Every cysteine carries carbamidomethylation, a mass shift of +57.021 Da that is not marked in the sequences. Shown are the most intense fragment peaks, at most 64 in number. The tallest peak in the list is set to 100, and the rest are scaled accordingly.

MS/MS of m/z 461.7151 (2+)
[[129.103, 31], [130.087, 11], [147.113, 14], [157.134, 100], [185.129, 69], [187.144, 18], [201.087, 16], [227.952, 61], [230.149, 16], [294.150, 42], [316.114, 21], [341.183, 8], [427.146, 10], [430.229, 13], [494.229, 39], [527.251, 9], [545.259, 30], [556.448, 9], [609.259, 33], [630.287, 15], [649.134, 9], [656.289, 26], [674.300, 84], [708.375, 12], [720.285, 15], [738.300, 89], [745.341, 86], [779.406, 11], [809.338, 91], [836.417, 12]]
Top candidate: LAEDAEM[Oxidation]K
Chance of being right: 99%
Other contenders: n/a
Calculated mass: 921.4113 Da; Precursor mass error: +4.7 ppm; Intensity explained: 80%; Bond coverage: 6 of 7; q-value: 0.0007; Neutral mass: 921.416 Da; Order not shown by the fragments: A5-E6
Ions assigned:
[[129.103, 31] [y_1-H2O], [130.087, 11] [y_1-NH3], [147.113, 14] [y_1], [157.134, 100] [a_2], [185.129, 69] [b_2], [187.144, 18] [?], [201.087, 16] [internal AE], [227.952, 61] [?], [230.149, 16] [y_2-CH4SO], [294.150, 42] [y_2], [316.114, 21] [internal AED], [341.183, 8] [?], [427.146, 10] [?], [430.229, 13] [y_4-CH4SO], [494.229, 39] [y_4], [527.251, 9] [?], [545.259, 30] [y_5-CH4SO], [556.448, 9] [?], [609.259, 33] [y_5], [630.287, 15] [?], [649.134, 9] [?], [656.289, 26] [?], [674.300, 84] [y_6-CH4SO], [708.375, 12] [?], [720.285, 15] [y_6-H2O], [738.300, 89] [y_6], [745.341, 86] [y_7-CH4SO], [779.406, 11] [?], [809.338, 91] [y_7], [836.417, 12] [?]]

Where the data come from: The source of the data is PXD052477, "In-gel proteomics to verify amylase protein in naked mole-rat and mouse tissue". Organisms in this study: Mus musculus and Heterocephalus glaber. Sample conditions: extract: in-gel tryptic digest. The protein sample was treated with trypsin for digestion. The spectra come from Orbitrap Exploris 480, and fragmentation was by HCD.